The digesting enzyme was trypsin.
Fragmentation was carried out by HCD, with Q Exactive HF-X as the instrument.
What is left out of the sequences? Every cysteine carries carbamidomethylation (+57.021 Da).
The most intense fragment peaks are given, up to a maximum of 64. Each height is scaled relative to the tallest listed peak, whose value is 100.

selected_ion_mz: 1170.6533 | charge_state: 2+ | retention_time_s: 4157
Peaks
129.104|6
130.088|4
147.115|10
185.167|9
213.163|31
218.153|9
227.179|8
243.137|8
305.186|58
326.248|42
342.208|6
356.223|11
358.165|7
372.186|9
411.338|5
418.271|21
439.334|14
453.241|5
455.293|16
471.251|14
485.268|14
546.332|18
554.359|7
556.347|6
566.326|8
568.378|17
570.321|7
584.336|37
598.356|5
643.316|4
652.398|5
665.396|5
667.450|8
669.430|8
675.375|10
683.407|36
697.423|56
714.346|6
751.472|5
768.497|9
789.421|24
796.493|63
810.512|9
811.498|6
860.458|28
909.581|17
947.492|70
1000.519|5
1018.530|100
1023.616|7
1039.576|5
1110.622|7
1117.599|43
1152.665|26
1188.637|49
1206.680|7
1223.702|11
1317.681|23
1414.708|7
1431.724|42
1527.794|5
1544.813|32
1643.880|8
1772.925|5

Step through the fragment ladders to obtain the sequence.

The precursor at m/z 1170.6533 with charge 2+ has a neutral mass of 2339.292 Da.

y series from the C-terminal end, starting value H2O + H+ (19.018):
y1 147.115: +128.097 = K
y2 218.153: +71.038 = A
y3 305.186: +87.033 = S
y4 418.271: +113.085 = L/I
y5 546.332: +128.061 = Q
y6 675.375: +129.043 = E
y7 789.421: +114.046 = N
y8 860.458: +71.037 = A
y9 947.492: +87.034 = S
y10 1018.530: +71.038 = A
y11 1117.599: +99.069 = V
y12 1188.637: +71.038 = A
y13 1317.681: +129.044 = E
y14 1431.724: +114.043 = N
y15 1544.813: +113.089 = L/I
y16 1643.880: +99.067 = V
y17 1772.925: +129.045 = E
Remainder from the last y ion to MH+: 567.37 = an unresolved gap

The b series is read from the N-terminus and starts from a proton (1.007):
b2 213.163: +212.156 = a gap that may be L/I + V (this step gives no order)
b3 326.248: +113.085 = L/I
b4 439.334: +113.086 = L/I
b5 568.378: +129.044 = E
b6 697.423: +129.045 = E
b7 796.493: +99.070 = V
b8 909.581: +113.088 = L/I
b9 1023.616: +114.035 = N
b10 1152.665: +129.049 = E
b11 1223.702: +71.037 = A

Together the steps give [gap 212.156]LLEEVLNEAVASANEQLSAK, with each open stretch written as its mass. I and L are not distinguished.

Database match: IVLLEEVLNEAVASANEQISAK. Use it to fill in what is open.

IV accounts for the 212.156 gap (calc. 212.152).
Total: 2339.258 Da calculated, 2339.292 Da from the precursor.

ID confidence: almost certain, 99%
Marked peaks:
129.104 → y1-H2O+
130.088 → y1-NH3+
147.115 → y1+
185.167 → a2+
213.163 → b2+
218.153 → y2+
227.179 → internal LL
243.137 → internal LE
305.186 → y3+
326.248 → b3+
342.208 → internal EVL
356.223 → internal LLE
358.165 → internal EEV
411.338 → a4+
418.271 → y4+
439.334 → b4+
455.293 → internal VLLE
471.251 → internal LEEV
485.268 → internal LLEE
546.332 → y5+
568.378 → b5+
669.430 → a6+
675.375 → y6+
697.423 → b6+
768.497 → a7+
789.421 → y7+
796.493 → b7+
860.458 → y8+
909.581 → b8+
947.492 → y9+
1000.519 → y10-H2O+
1018.530 → y10+
1023.616 → b9+
1117.599 → y11+
1152.665 → b10+
1188.637 → y12+
1206.680 → b11-NH3+
1223.702 → b11+
1317.681 → y13+
1414.708 → y14-NH3+
1431.724 → y14+
1527.794 → y15-NH3+
1544.813 → y15+
1643.880 → y16+
1772.925 → y17+